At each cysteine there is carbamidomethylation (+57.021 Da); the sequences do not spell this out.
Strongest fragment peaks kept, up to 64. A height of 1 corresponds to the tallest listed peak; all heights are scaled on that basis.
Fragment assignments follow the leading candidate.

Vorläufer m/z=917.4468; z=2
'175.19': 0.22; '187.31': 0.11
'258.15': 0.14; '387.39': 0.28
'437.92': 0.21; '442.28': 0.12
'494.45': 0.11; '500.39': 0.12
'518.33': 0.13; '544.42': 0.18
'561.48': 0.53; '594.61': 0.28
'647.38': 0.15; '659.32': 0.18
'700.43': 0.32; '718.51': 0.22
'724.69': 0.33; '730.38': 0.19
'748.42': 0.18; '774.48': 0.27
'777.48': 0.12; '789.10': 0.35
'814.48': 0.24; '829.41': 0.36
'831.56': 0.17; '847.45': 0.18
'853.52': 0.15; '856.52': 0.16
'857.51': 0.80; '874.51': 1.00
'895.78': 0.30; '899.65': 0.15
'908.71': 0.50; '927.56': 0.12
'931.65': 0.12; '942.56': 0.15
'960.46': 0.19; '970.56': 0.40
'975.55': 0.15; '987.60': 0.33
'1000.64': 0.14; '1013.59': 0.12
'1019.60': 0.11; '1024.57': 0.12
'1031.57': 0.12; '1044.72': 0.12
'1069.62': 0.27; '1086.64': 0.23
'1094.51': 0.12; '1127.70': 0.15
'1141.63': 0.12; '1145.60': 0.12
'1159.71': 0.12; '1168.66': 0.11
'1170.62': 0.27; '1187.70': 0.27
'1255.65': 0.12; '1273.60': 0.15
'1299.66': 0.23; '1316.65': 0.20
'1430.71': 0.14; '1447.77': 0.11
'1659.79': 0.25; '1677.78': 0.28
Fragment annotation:
y_1	175.19
b_3	258.15
y_8^2	494.45
b_5	518.33
y_4	561.48
y_10^2	594.61
b_6	647.38
y_5-NH3 or y_11^2	659.32
y_12^2	724.69
b_7-H2O	730.38
b_7	748.42
y_6	777.48
y_13^2	789.10
b_8-H2O	829.41
b_8	847.45
y_14^2	853.52
y_7-H2O	856.52
y_7-NH3	857.51
y_7	874.51
precursor-H2O^2	908.71
b_9-H2O	942.56
b_9	960.46
y_8-NH3	970.56
y_8	987.60
y_9-NH3	1069.62
y_9	1086.64
y_10	1187.70
b_12-H2O	1255.65
b_12	1273.60
y_11	1316.65
y_12	1447.77
b_15	1659.79
Ranking:
- GAEEMETVIPTDVMRR (confidence 99%)
Calculated mass: 1832.8761 Da | Matched intensity: 61% | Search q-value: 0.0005 | Source protein: protein deglycase (PARK7, A0A6J0U6X8) | Position in protein: 13-28 | Organism: Pogona vitticeps | Neutral mass: 1832.879 Da

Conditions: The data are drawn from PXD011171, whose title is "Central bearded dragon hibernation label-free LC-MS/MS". The sample originates from Pogona vitticeps. Proteolytic enzyme: trypsin. Instrument: Orbitrap Fusion Lumos. Fragment masses are of low resolution, good to about 0.5 m/z.